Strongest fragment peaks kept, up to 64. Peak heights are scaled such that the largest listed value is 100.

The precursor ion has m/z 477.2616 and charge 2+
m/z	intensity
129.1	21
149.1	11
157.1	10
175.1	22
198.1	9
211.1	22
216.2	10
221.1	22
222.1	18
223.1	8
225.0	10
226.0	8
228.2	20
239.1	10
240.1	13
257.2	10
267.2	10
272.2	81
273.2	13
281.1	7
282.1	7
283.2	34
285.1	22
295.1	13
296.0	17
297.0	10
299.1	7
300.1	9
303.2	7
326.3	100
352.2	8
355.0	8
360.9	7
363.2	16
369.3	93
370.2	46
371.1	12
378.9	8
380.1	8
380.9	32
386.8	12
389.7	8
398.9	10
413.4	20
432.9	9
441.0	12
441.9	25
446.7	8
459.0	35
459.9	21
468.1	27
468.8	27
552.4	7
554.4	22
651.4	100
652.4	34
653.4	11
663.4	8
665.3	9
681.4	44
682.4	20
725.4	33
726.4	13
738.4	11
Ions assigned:
175.1 y(1)
272.2 y(2)
369.3 y(3)
554.4 y(5)
651.4 y(6)
326.3 y(6)^2
738.4 y(7)
413.4 y(8)^2
441.9 y(9)^2
129.1 b(2)
216.2 b(3)
303.2 b(4)
157.1 y(1)-18
352.2 y(3)-17
198.1 b(3)-18
285.1 b(4)-18
665.3 b(8)-17
652.4 y(6) M+1
ID: AGSSPGKPPR [secure, 99%]
Molecular formula: C40H68N14O13; Bonds covered: 8 of 9; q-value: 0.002; From protein: Cystatin-C (CST3, P01034); Protein's organism: Homo sapiens; Observed mass: 952.509 Da; Cleavage: one end was not made by the enzyme

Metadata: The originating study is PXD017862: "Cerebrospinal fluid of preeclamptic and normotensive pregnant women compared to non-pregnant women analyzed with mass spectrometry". The sample is from Homo sapiens. The proteins had been digested by trypsin. MS2 spectra: HCD, acquired on Orbitrap Fusion Lumos. MS2 resolution: low (0.5 m/z tolerance).